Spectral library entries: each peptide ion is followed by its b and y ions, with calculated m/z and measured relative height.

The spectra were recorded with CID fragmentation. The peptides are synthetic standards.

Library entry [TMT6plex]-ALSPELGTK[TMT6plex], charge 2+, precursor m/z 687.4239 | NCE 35
301.207 32 b1
376.276 14 y1
414.291 44 b2
437.266 2 y6²⁺
477.323 9 y2
501.323 75 b3
534.345 29 y3
647.429 31 y4
727.419 27 b5
776.472 5 y5
840.503 15 b6
873.524 100 y6
897.524 7 b7
960.556 48 y7
998.572 8 b8
1073.640 27 y8

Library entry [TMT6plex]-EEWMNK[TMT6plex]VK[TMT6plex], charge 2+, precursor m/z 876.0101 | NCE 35
359.213 33 b1
376.276 62 y1
473.826 10 y4²⁺
475.344 34 y2
488.255 62 b2
539.346 14 y5²⁺
632.386 69 y6²⁺
638.842 35 b6²⁺
674.335 69 b3
688.376 71 b7²⁺
696.907 100 y7²⁺
805.375 34 b4
832.602 33 y3
919.418 24 b5
946.645 52 y4
1077.685 46 y5
1263.765 58 y6
1276.676 46 b6
1375.744 66 b7
1392.807 34 y7

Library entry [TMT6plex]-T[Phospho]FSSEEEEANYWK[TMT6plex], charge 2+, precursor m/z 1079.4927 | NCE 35
376.276 14 y1
411.184 6 b1
558.253 3 b2
562.355 14 y2
645.285 3 b3
713.838 2 y9²⁺
725.418 12 y3
839.461 13 y4
861.359 5 b5
874.404 3 y12²⁺
910.498 23 y5
990.402 18 b6
1039.541 100 y6
1119.444 8 b7
1168.584 17 y7
1248.487 9 b8
1297.626 14 y8
1319.524 5 b9
1426.669 10 y9
1433.567 3 b10
1513.701 12 y10
1596.630 7 b11
1600.733 12 y11
1747.801 20 y12
1782.710 4 b12

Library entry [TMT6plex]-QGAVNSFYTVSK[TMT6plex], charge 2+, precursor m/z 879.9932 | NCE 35
358.229 43 b1
376.276 28 y1
415.250 38 b2
463.308 84 y2
486.287 84 b3
487.281 11 y6²⁺
562.376 38 y3
585.356 54 b4
663.424 67 y4
672.872 1 y10²⁺
699.399 60 b5
701.382 2 y11²⁺
786.431 42 b6
826.487 70 y5
933.499 52 b7
973.556 46 y6
1060.588 56 y7
1096.562 52 b8
1174.631 100 y8
1197.610 38 b9
1273.699 44 y9
1296.679 34 b10
1344.736 16 y10
1383.711 27 b11
1401.758 80 y11

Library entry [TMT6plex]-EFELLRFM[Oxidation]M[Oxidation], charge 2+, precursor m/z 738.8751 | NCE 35
359.213 36 b1
460.157 7 y3
506.281 14 b2
509.300 43 b6²⁺
582.834 14 b7²⁺
616.258 14 y4
635.324 79 b3
656.352 100 b8²⁺
729.342 7 y5
748.408 29 b4
842.426 36 y6
861.492 43 b5
971.469 7 y7
1017.593 14 b6
1118.537 29 y8

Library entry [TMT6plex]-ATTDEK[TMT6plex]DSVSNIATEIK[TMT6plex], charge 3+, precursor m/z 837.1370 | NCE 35
301.207 10 b1
376.276 26 y1
402.255 3 b2
489.360 25 y2
503.303 3 b3
552.819 7 b6²⁺
602.361 3 y9²⁺
610.332 100 b7²⁺
618.402 54 y3
645.877 2 y10²⁺
653.848 11 b8²⁺
703.382 27 b9²⁺
719.450 38 y4
746.898 10 b10²⁺
747.372 9 b5
790.487 54 y5
803.920 81 b11²⁺
860.462 52 b12²⁺
882.019 22 y12²⁺
895.980 45 b13²⁺
903.571 8 y6
946.504 81 b14²⁺
1004.054 4 y14²⁺
1011.026 42 b15²⁺
1017.614 8 y7
1054.578 11 y15²⁺
1067.568 21 b16²⁺
1104.646 26 y8
1203.715 3 y9
1219.657 3 b7
1290.747 31 y10
1405.774 3 y11

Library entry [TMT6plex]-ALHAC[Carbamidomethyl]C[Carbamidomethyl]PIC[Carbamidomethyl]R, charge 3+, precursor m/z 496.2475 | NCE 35
175.119 3 y1
273.147 7 y4²⁺
276.179 55 b3²⁺
301.207 15 b1
311.697 28 b4²⁺
335.150 8 y2
353.162 10 y5²⁺
391.713 30 b5²⁺
414.291 53 b2
433.177 13 y6²⁺
448.234 6 y3
468.696 18 y7²⁺
471.728 20 b6²⁺
520.254 2 b7²⁺
537.226 4 y8²⁺
545.286 100 y4
551.350 59 b3
576.796 11 b8²⁺
593.768 3 y9²⁺
622.387 19 b4
656.812 4 b9²⁺
705.317 57 y5
782.418 4 b5
865.348 25 y6
936.385 13 y7
942.449 2 b6

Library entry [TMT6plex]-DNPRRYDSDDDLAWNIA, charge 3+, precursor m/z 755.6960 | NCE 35
345.197 10 b1
573.796 29 b7²⁺
574.298 20 y5
617.312 2 b8²⁺
674.826 44 b9²⁺
687.382 10 y6
712.394 10 b4
732.339 51 b10²⁺
789.853 63 b11²⁺
846.395 10 b12²⁺
868.495 5 b5
881.913 34 b13²⁺
903.924 2 y15²⁺
917.436 5 y8
960.945 20 y16²⁺
974.953 27 b14²⁺
1032.463 100 y9
1119.495 2 y10